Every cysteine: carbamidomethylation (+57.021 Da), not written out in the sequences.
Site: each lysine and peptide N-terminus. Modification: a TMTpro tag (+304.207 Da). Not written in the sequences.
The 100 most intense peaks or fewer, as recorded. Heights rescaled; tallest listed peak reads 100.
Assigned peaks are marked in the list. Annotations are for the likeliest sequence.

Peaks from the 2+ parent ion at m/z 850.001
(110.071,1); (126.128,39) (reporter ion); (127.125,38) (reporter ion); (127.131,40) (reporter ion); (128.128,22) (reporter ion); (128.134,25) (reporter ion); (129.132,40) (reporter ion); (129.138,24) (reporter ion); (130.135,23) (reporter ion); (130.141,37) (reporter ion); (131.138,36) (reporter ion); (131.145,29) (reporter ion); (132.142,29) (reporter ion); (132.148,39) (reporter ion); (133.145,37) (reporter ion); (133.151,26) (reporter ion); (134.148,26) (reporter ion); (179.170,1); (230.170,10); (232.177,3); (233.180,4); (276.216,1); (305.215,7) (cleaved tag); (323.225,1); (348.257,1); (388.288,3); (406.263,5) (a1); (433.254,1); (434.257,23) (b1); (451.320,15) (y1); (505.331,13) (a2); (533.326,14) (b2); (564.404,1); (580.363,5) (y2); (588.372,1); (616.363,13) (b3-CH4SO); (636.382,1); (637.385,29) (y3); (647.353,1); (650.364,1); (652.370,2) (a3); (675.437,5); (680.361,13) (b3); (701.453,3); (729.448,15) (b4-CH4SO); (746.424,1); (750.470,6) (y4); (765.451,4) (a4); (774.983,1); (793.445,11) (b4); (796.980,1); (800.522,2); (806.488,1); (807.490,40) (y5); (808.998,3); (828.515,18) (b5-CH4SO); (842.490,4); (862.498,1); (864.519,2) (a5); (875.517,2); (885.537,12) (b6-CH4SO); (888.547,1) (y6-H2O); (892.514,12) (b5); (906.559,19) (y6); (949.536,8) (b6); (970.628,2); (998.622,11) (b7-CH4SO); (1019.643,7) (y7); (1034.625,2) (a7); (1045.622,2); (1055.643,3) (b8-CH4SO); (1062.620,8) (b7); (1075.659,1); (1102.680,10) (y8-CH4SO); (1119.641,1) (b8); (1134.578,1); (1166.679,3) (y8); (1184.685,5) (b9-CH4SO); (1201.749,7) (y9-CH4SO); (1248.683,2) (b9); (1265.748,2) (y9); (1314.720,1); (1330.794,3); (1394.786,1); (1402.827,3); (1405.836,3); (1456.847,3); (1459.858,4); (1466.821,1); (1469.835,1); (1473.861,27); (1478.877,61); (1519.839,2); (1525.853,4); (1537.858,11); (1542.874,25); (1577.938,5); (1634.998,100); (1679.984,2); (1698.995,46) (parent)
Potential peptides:
* EVM(+15.99)IVGIGEK | high
Modified residues: oxidation on M3
Molecular formula: C63[13C]14H133N13[15N]4O22S
Calculated mass: 1697.9883 Da
Matched intensity: 74%
Cleavages seen: 9 of 9
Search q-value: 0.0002

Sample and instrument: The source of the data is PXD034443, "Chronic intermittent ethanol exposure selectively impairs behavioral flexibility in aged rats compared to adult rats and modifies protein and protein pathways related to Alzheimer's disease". The sample was obtained from Rattus norvegicus. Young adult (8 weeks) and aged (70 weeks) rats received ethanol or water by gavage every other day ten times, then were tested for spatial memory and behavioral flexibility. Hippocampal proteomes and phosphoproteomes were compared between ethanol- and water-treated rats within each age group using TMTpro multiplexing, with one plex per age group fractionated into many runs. Sample details: material: hippocampus; time: young adult (8 weeks old at start); tmt mix: ethanol gavage and water gavage rats; fraction: 3. The protein sample was treated with trypsin for digestion. These spectra were measured on Q Exactive HF.